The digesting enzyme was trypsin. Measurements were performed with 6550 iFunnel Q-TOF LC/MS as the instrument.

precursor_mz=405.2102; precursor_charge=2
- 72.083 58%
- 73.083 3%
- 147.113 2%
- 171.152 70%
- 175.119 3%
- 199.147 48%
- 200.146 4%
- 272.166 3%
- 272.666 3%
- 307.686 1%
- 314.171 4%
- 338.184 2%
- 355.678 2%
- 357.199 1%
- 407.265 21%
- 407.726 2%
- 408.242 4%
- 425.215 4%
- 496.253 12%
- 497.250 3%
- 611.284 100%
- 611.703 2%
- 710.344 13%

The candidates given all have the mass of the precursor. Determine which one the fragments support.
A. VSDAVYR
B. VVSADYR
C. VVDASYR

C.

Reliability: high
Interpreted peaks: 611.284: y5, 171.152: a2, 72.083: immonium V, 199.147: b2, 710.344: y6, 496.253: y4, 314.171: b3, 425.215: y3, 175.119: y1, 338.184: y2, 355.678: y6++